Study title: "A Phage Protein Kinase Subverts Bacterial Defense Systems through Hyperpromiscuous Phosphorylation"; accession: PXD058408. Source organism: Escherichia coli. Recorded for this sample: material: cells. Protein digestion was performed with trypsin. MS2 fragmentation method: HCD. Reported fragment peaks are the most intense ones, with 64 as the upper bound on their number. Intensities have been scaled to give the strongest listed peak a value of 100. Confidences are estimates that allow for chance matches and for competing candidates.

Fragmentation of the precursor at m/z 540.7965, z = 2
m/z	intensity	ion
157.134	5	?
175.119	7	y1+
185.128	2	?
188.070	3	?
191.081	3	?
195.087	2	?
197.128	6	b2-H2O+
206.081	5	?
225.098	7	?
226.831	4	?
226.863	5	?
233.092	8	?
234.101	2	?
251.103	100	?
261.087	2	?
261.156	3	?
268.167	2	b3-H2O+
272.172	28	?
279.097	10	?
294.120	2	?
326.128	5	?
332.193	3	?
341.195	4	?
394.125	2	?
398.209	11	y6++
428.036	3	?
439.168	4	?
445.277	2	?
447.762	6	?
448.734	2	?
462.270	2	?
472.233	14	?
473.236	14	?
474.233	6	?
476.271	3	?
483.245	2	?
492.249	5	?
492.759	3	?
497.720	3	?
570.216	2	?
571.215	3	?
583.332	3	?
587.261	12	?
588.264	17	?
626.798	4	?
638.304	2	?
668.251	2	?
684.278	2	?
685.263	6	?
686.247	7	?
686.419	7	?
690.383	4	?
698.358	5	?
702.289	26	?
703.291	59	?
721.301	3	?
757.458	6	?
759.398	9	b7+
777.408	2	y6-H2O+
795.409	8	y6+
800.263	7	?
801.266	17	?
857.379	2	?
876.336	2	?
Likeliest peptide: LTAVKMDFR
Chance of being right: 90%
PTMs: none | Molecular formula: C48H81N13O13S | Monoisotopic mass: 1079.5798 Da | Precursor error: -1.2 ppm | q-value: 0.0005 | Species: Escherichia coli
Likely also present: MGHAGAIIAGGK (2+), giving y3+ 261.16, b3+ 326.13, y4+ 332.19, y5+ 445.28, b7+ 638.30, y8+ 686.42, y9+ 757.46